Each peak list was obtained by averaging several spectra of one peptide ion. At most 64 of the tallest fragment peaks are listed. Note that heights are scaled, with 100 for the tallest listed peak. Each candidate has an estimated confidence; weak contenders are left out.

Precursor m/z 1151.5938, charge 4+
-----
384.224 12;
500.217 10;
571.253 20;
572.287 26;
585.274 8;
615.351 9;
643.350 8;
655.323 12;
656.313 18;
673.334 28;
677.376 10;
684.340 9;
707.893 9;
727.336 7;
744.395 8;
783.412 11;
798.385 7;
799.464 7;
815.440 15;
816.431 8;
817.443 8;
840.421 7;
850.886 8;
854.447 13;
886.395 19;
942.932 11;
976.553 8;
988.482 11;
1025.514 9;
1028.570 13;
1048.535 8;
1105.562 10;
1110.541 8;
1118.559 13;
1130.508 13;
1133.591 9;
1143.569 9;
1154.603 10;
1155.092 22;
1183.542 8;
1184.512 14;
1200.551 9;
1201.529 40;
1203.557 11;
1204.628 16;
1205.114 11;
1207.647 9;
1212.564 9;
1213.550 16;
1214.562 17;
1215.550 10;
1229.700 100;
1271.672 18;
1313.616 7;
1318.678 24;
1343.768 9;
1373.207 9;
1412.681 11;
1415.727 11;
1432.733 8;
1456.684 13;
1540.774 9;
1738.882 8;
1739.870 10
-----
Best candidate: QGVVTDN[Deamidated]GNVILDVHGM[Oxidation]EILDPIAMENAINAIPGVVTVGLFANR
P(correct): 35%
Competing matches: QGVVTDNGN[Deamidated]VILDVHGM[Oxidation]EILDPIAMENAINAIPGVVTVGLFANR - 15%; something unlisted - 50%
Identified fragments under the best match: 677.376 y6, 976.553 y9, 1229.700 y12, 615.351 y12++, 384.224 b4, 886.395 b9, 1110.541 b21-NH3++, 656.313 int PIAMEN

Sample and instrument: The sample analysed here came from Escherichia coli. Fragmentation type: HCD.